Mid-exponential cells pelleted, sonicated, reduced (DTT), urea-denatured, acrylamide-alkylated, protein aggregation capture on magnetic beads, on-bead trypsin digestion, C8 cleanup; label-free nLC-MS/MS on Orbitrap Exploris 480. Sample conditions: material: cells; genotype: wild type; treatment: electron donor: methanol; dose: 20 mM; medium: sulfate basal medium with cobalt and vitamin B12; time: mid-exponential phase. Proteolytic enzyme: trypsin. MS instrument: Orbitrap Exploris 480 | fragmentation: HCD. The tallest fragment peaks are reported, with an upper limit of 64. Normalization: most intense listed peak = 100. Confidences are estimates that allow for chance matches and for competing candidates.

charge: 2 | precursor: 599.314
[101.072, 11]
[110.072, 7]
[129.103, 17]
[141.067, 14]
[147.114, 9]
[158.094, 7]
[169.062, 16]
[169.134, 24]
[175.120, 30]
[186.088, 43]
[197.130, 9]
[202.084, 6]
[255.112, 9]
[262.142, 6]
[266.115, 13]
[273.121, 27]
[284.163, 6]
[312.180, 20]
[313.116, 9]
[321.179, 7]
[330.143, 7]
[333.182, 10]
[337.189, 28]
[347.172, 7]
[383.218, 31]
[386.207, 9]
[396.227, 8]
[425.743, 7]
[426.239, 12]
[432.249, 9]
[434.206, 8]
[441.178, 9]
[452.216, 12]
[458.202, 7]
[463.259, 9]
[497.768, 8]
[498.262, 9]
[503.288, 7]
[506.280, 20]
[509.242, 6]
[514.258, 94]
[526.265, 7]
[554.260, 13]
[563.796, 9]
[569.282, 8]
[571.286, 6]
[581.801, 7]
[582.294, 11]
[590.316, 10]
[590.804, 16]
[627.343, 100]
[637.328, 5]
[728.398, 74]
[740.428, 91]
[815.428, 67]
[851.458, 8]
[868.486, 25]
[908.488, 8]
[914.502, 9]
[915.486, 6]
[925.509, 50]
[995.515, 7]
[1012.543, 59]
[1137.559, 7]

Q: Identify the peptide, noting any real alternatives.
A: ANSGQLIMAHR
P(correct): 99%

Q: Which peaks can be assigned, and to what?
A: {"y5": 627.343, "y4": 514.258, "y6": 740.428, "y9": 1012.543, "y8": 925.509, "b2": 186.088, "y3": 383.218, "y1": 175.120, "b3": 273.121, "y7": 868.486, "y2": 312.180, "parent-NH3++": 590.804, "b2-NH3": 169.062, "b6-NH3": 554.260, "immonium Q": 101.072, "y9-NH3++": 498.262, "y10++": 563.796, "int(SGQL)": 386.207, "b4-NH3": 313.116, "b5-NH3": 441.178, "b3-H2O": 255.112, "y8++": 463.259, "y9-H2O++": 497.768, "y7-NH3": 851.458, "y8-NH3": 908.488, "b5": 458.202, "immonium H": 110.072, "y9-NH3": 995.515, "b4": 330.143, "a2": 158.094, "int(NS)": 202.084, "b6": 571.286}

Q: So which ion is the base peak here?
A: The signal at m/z 627.343 corresponds to y5, namely the last 5 residues (IMAHR), charge 1+.

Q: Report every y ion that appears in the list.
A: y1, y2, y3, y4, y5, y6, y7, y8, y9 and y10.

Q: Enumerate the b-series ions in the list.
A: b2, b3, b4, b5 and b6.

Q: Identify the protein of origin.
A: Gingipain domain-containing protein (C3Y92_03955, A0A4P6HYL8, Solidesulfovibrio carbinolicus), residues 467 to 477.